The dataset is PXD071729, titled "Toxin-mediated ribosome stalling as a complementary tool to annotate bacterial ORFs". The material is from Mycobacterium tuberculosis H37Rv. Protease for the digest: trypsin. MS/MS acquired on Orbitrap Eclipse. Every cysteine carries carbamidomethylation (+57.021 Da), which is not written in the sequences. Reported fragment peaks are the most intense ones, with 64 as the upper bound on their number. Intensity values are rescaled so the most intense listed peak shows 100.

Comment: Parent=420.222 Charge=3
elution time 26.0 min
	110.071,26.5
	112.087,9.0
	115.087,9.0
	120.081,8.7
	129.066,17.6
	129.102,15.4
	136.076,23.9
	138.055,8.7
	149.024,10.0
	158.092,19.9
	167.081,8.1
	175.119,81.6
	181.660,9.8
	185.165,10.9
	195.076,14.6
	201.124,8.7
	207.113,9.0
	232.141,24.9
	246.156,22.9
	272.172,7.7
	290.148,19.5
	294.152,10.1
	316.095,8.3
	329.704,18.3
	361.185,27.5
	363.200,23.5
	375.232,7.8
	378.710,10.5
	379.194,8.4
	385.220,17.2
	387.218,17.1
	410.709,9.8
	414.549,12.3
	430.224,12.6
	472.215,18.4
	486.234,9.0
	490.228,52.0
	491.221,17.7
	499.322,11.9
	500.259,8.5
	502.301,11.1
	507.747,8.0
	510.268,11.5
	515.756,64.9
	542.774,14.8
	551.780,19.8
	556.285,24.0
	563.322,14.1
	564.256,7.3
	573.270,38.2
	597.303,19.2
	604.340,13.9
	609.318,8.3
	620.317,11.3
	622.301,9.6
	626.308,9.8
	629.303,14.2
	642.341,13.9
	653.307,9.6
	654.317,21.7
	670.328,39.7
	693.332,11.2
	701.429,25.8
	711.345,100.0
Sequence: RAEEDRVIDR
Chance of being right: 0.99
Modified residues: none
Explained intensity: 22%
Backbone bonds with an ion: 6 of 9
Residues the ladder does not order: A2-E4, V7-I8
Fragment ions:
m/z 175.119: y1 +R
m/z 290.148: y2 +D
m/z 502.301: y4 +VI
m/z 329.704: y5++ +R
m/z 387.218: y6++ +D
m/z 551.780: y9++ +AEE
m/z 486.234: b4
m/z 542.774: b9++
m/z 158.092: y1-NH3
m/z 385.220: y3-H2O
m/z 507.747: y8-NH3++
m/z 414.549: precursor-NH3+++
m/z 112.087: imm. R-NH3
Probably co-isolated: GAGGSFTSR, charge 2, m/z 420.20; its peaks: b2 129.066, y3 363.200, y4 510.268, y5 597.303, y7 711.345